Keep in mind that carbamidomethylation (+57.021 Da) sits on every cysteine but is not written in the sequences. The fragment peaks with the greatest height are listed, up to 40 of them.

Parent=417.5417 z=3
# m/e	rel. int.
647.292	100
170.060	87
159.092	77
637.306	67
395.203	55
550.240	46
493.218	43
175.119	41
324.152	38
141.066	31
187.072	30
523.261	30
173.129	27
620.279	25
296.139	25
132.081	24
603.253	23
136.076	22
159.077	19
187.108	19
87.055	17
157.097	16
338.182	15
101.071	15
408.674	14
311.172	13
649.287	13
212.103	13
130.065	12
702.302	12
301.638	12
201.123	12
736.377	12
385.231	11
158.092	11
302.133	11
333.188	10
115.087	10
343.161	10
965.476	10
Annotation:
* 175.119 = y1 +R
* 338.182 = y2 +Y
* 395.203 = y3 +G
* 523.261 = y4 +Q
* 637.306 = y5 +N
* 736.377 = y6 +V
* 965.476 = y9 +GAT
* 187.072 = b2 +AD
* 343.161 = b4 +VG
* 158.092 = y1-NH3
* 620.279 = y5-NH3
* 159.077 = a2
* 87.055 = imm(N)
* 101.071 = imm(Q)
* 136.076 = imm(Y)
Proposed peptide: ADVGATVNQGYR, 99%
PTMs: none
Theoretical neutral mass: 1249.6051 Da
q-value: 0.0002
Further peaks fit a co-eluting peptide: WPGCTGR [z=2] - y3 333.188, y4 493.218, y5 550.240, y6 647.292

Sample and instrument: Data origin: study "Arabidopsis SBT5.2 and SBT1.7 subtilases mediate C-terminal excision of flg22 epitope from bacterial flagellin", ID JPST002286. Sample details: organism: Arabidopsis thaliana; strain: Columbia; material: native 2D gel piece of submerged culture medium; genotype: wild type; medium: B5 liquid medium with 1% sucrose; extract: in-gel Lys-C/trypsin digest. Digestion protease: trypsin. Recorded with HCD fragmentation (instrument: Q Exactive).